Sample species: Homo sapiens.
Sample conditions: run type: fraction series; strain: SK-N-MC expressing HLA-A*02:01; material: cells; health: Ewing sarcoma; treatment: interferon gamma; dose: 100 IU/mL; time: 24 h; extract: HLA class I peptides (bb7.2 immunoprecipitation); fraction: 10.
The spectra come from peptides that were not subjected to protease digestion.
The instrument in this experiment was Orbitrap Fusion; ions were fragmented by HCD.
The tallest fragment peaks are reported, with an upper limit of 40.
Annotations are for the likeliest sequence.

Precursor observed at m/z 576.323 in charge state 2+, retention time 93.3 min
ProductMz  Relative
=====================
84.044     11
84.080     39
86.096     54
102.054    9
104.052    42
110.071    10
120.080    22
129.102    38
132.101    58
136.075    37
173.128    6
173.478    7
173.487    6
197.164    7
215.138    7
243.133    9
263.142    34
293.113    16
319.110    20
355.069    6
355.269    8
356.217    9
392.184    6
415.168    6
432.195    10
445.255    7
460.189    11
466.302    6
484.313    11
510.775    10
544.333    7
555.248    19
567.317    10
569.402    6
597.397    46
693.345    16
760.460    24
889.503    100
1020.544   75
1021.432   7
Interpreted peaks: 84.044 immonium E-H2O; 84.080 immonium K-NH3; 86.096 immonium L/I; 102.054 immonium E; 104.052 immonium M; 132.101 y1; 136.075 immonium Y; 215.138 int. LE-CO; 243.133 int. LE; 263.142 y2; 293.113 int. YE; 355.269 b3; 356.217 int. LLE; 392.184 y3; 445.255 b7^2; 466.302 b4-H2O; 484.313 b4; 510.775 b8^2; 555.248 y4; 567.317 parent-H2O^2; 569.402 a5; 597.397 b5; 760.460 b6; 889.503 b7; 1020.544 b8
Assignment: KLLEIYEML
Est. probability: 99%
Lower-ranked matches: n/a
PTMs: none
Chemical formula: C54H90N10O15S
Calculated mass: 1150.6308 Da
Matched intensity: 78%
Bond coverage: 6 of 8
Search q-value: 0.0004
From protein: FYVE, RhoGEF and PH domain-containing protein 4 (FGD4, Q96M96)
Location: 402-410
Order not fixed by the main ion series: K1-L3